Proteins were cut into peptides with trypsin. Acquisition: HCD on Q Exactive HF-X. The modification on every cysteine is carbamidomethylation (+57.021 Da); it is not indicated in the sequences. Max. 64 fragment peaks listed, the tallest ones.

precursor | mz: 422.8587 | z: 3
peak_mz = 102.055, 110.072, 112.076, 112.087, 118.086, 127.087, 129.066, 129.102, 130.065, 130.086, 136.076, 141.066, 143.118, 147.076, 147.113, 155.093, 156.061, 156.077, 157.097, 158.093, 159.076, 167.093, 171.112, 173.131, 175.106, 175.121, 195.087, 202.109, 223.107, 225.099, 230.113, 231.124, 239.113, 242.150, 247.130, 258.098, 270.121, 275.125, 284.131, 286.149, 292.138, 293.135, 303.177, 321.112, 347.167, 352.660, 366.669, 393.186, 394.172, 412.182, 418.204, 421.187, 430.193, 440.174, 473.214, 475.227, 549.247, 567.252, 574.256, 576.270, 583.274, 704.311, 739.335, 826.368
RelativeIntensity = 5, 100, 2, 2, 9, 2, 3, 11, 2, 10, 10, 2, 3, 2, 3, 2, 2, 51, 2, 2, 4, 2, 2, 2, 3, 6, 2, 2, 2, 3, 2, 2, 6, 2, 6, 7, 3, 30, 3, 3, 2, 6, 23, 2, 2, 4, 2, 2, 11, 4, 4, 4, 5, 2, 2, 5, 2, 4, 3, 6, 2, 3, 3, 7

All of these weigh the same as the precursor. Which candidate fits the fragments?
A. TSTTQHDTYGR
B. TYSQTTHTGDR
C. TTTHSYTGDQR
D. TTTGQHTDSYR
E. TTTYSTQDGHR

C (TTTHSYTGDQR). Per candidate, the matched b and y ions number 2 for A, 4 for B, 8 for C, 2 for D and 2 for E.

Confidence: 90%
Peak assignments: 110.072 immonium H; 303.177 y2; 136.076 immonium Y; 826.368 y7; 576.270 y5; 175.121 y1; 239.113 int TH; 475.227 y4; 418.204 y3; 159.076 int TG; 286.149 y2-17; 574.256 y10-18^2+; 175.106 a2; 225.099 int HS; 739.335 y6; 583.274 y10^2+; 473.214 y8-18^2+; 141.066 int TG-18; 158.093 y1-17; 112.087 immonium R-17